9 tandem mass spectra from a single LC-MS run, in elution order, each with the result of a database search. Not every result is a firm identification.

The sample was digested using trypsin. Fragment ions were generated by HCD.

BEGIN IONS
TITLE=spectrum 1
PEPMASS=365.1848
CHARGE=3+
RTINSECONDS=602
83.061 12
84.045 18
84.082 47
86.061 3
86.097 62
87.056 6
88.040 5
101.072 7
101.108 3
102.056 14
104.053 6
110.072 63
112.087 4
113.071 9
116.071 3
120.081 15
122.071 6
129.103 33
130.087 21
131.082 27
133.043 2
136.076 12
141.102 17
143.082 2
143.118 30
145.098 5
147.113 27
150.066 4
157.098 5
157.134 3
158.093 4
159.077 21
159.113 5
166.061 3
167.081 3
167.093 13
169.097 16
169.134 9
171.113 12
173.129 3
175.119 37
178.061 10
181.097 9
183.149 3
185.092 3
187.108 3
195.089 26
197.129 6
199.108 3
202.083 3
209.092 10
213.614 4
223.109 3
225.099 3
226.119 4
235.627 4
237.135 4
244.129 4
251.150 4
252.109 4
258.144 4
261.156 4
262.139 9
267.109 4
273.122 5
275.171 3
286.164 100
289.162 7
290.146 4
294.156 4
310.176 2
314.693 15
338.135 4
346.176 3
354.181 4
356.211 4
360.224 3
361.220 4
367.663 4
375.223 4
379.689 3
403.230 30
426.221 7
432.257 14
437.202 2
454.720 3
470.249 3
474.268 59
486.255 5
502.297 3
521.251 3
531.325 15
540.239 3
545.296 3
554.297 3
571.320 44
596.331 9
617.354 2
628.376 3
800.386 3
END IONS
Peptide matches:
1. GHVSSEHVNK: 0.30
Peak assignments:
mz,ion
84.045,imm(E-H2O)
84.082,imm(K-NH3)
87.056,imm(N)
101.108,imm(K)
102.056,imm(E)
110.072,imm(H)
129.103,y1-H2O
130.087,y1-NH3
131.082,y2^2+
147.113,y1
167.093,a2
195.089,b2
244.129,y2-NH3
261.156,y2
294.156,b3
346.176,y9^3+
360.224,y3
367.663,b7^2+
800.386,y7

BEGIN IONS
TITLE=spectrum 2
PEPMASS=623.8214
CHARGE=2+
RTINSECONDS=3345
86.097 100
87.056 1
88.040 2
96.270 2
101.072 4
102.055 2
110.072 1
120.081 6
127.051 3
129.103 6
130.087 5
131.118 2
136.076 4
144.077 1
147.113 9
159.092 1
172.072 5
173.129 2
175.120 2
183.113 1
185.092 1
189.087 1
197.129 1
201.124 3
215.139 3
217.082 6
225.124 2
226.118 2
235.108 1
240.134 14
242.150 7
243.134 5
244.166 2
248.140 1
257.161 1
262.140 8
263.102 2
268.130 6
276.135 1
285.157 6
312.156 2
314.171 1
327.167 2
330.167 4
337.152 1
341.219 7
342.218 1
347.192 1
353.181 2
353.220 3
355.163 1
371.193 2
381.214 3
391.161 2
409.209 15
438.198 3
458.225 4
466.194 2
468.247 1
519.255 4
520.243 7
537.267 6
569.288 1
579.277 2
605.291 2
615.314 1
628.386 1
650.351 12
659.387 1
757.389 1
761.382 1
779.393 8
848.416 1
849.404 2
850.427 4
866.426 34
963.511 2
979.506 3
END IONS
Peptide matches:
1. N(-nh3)GLISELQFDK: 0.35
Peak assignments:
mz,ion
86.097,imm(L/I)
88.040,imm(D)
101.072,imm(Q)
102.055,imm(E)
120.081,imm(F)
127.051,a2
129.103,y1-H2O
130.087,y1-NH3
147.113,y1
173.129,IS-CO internal
183.113,IS-H2O internal
189.087,SE-CO internal
201.124,IS internal
215.139,EL-CO internal
217.082,SE internal
225.124,EL-H2O internal
235.108,FD-CO internal
240.134,a3
242.150,LQ internal
243.134,EL internal
248.140,QF-CO internal
262.140,y2
263.102,FD internal
268.130,b3
276.135,QF internal
312.156,ISE-H2O internal
330.167,ISE internal
353.181,ELQ-H2O internal
353.220,a4
371.193,ELQ internal
381.214,b4
391.161,QFD internal
409.209,y3
458.225,SELQ internal
468.247,b5
519.255,y4-H2O
520.243,y4-NH3
537.267,y4
579.277,b6-H2O
650.351,y5
761.382,y6-H2O
779.393,y6
848.416,y7-H2O
849.404,y7-NH3
866.426,y7
979.506,y8

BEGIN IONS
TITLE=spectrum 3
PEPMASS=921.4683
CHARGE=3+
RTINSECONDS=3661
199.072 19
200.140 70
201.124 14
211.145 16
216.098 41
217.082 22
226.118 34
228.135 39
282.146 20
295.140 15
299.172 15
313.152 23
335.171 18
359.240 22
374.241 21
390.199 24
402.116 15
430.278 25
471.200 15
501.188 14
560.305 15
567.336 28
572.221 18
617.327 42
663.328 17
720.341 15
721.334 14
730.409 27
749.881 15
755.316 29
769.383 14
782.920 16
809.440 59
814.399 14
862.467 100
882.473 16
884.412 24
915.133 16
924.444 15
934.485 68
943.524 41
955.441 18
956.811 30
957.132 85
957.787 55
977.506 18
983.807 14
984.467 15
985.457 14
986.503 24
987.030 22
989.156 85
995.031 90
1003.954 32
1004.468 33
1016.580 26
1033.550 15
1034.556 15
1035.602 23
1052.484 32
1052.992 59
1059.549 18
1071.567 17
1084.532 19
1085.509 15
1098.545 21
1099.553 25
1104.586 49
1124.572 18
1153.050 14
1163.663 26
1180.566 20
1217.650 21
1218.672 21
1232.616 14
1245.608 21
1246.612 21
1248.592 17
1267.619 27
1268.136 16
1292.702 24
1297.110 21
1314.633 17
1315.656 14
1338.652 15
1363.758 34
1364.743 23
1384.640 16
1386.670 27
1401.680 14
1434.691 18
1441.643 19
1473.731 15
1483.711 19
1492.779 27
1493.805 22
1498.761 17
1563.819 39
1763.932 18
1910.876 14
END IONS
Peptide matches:
1. QVASEEEPQSLAEAEQLLNQHAAIR with an M+1 precursor: 0.99
Order not fixed by the main ion series: Q1-V2, S4-E6, P8-Q9, S10-L11, N19-Q20, A23-R25
Peak assignments:
mz,ion
200.140,a2
228.135,b2
282.146,b3-NH3
295.140,PQS-H2O internal
299.172,b3
313.152,PQS internal
359.240,y3
430.278,y4
567.336,y5
755.316,b7-H2O
809.440,y7
882.473,y16^2+
915.133,prec-H2O^3+
986.503,y18-NH3^2+
995.031,y18^2+
1035.602,y9
1059.549,y19^2+
1163.663,y10
1267.619,y23^2+
1292.702,y11
1363.758,y12
1492.779,y13
1563.819,y14
1763.932,y16

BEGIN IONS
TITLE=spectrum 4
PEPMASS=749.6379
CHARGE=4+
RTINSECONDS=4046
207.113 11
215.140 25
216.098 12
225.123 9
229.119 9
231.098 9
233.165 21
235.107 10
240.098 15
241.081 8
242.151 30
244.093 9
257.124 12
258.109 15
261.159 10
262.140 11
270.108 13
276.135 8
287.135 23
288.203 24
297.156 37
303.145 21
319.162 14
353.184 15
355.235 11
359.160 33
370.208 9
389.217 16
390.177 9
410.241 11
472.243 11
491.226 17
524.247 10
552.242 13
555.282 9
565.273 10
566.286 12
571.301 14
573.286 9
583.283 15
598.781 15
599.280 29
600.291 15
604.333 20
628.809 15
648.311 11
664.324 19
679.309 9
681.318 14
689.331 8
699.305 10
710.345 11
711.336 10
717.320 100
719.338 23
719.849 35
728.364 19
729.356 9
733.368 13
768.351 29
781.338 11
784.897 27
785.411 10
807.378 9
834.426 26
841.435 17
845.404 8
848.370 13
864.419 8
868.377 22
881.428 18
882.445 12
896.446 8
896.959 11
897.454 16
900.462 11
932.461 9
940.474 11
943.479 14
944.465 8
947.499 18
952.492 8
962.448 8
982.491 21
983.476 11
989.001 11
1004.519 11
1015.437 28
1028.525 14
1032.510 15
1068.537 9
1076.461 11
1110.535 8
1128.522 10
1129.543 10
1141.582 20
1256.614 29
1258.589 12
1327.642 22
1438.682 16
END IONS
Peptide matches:
1. NATPAQLQSFQQLIQAN(deam)GHLTETALDGK: 0.90
Order not fixed by the main ion series: N1-T3, P4-Q6, L7-Q12, G18-H19, T23-L25, D26-K28
Peak assignments:
mz,ion
244.093,AN(deam)G internal
270.108,b3-NH3
287.135,b3
297.156,PAQ internal
319.162,y3
355.235,QLI internal
370.208,QLQ internal
410.241,PAQL internal
491.226,QSFQ internal
565.273,b6-H2O
571.301,y11^2+
583.283,b6
604.333,y6
628.809,y12^2+
664.324,y13^2+
719.338,y14-H2O^2+
719.849,y14-NH3^2+
728.364,y14^2+
733.368,y7
784.897,y15^2+
834.426,y8
841.435,y16^2+
896.959,y17-NH3^2+
897.454,y17-NH3^2+ iso1
947.499,y9
1141.582,y11
1256.614,y12
1327.642,y13
1438.682,y14-NH3

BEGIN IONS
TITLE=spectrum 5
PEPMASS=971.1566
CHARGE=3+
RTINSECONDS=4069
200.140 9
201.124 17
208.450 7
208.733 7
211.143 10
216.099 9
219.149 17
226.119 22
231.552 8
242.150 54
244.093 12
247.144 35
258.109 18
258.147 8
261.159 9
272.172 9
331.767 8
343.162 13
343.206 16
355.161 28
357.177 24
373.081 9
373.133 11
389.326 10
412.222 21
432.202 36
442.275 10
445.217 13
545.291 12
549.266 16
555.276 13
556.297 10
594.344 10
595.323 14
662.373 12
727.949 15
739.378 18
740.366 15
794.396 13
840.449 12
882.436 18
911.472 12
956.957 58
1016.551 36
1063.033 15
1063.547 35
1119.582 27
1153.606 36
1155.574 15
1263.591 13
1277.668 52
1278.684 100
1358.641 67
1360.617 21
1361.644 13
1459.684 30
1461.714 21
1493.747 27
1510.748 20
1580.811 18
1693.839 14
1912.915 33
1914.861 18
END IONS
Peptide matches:
1. LQVDLNTTLPQEVTPYEMVGHLPC(cam)R with an M+1 precursor: 0.85
2. LQVDLN(deam)TTLPQEVTPYEMVGHLPC(cam)R: 0.05
Deamidation and a 13C precursor both add about 1 Da.
Order not fixed by the main ion series: L1-Q2, V3-L9, P10-V13, P15-V19, G20-H21, P23-R25
Peak assignments, assuming the first:
mz,ion
242.150,b2
343.162,QVD internal
355.161,PQE internal
357.177,QEV internal
432.202,y3
545.291,y4
555.276,PQEVT internal
739.378,y6
956.957,y16^2+
1358.641,y11
1459.684,y12
1912.915,y16

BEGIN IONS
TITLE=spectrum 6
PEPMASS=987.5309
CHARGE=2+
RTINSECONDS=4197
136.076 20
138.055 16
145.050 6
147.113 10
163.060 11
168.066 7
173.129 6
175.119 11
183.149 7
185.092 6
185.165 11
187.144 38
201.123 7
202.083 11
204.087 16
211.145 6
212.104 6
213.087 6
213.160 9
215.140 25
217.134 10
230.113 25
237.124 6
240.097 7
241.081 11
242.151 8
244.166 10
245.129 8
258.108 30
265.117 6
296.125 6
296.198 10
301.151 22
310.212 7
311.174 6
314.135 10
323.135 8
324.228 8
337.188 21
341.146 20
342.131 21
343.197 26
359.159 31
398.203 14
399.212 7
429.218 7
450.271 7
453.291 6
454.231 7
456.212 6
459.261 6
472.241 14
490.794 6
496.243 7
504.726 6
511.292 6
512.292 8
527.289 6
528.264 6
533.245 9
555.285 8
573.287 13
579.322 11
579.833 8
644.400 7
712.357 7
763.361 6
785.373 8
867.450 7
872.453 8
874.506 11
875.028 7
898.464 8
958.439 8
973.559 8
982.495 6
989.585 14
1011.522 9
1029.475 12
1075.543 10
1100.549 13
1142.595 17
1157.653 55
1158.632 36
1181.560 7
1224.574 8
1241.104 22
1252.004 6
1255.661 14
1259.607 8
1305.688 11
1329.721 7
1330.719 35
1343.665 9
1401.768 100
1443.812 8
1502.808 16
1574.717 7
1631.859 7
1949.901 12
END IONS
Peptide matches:
1. TIQETPFPSQ(deam)SIAEALIK: 0.85
Order not fixed by the main ion series: T1-I2, P6-F7, P8-S9, Q10-I12, A13-I17
Peak assignments:
mz,ion
147.113,y1
187.144,a2
215.140,b2
296.125,PSQ(deam)-H2O internal
314.135,PSQ(deam) internal
341.146,QET-H2O internal
343.197,b3
359.159,QET internal
454.231,b4-H2O
456.212,QETP internal
472.241,b4
555.285,b5-H2O
573.287,b5
579.322,y11^2+
644.400,y6
973.559,y9
1157.653,y11
1401.768,y13
1502.808,y14
1631.859,y15

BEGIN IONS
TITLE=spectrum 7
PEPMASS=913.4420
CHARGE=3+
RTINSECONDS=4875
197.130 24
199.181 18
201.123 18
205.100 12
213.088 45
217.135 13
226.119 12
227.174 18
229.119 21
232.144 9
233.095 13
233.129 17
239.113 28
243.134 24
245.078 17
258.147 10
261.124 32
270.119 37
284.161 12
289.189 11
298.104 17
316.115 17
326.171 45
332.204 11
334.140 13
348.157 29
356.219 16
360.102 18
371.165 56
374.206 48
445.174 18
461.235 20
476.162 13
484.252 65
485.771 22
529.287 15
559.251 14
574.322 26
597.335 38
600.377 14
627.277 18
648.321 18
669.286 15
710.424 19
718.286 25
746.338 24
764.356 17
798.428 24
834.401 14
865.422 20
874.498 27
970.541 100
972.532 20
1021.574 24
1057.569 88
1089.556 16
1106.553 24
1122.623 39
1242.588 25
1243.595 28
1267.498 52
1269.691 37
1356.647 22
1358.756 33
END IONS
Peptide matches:
1. EGEFSLTGSDDEITSISPYLIITHN: 0.90
Order not fixed by the main ion series: E1-E3, F4-T7, G8-E12, I13-I16, P18-Y19, H24-N25
Peak assignments:
mz,ion
270.119,y2
298.104,b3-H2O
316.115,b3
334.140,GEF internal
348.157,SPY internal
360.102,DDE internal
371.165,y3
374.206,PYL internal
445.174,b4-H2O
484.252,y4
485.771,y8^2+
529.287,y9^2+
597.335,y5
600.377,PYLII internal
710.424,y6
746.338,b7-H2O
764.356,b7
970.541,y8
1057.569,y9
1267.498,b12

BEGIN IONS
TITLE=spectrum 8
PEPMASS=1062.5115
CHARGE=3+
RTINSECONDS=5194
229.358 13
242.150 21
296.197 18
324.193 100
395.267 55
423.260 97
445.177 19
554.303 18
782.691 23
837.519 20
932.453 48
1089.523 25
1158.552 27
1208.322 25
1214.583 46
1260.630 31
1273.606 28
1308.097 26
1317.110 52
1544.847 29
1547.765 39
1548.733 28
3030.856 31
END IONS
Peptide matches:
1. QLVVMGEMNYGEN(-nh3)TIHININGQQSQEQK: 0.15
2. QLVVMGEMN(-nh3)YGENTIHININGQQSQEQK: 0.15
These differ only in where the modification sits.
Peak assignments, assuming the first:
mz,ion
242.150,b2
324.193,b3-NH3
423.260,b4-NH3
554.303,b5-NH3
932.453,y8
1273.606,y11
1308.097,y23^2+

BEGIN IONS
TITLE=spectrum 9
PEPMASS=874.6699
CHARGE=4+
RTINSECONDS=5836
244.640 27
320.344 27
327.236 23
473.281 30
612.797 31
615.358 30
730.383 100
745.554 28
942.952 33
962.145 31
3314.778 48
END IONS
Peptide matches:
1. DSPEPEENNKDDVDILLDELEQNLDAAALNR with an M+1 precursor: 0.55
Peak assignments:
mz,ion
473.281,y4
615.358,y6
730.383,y7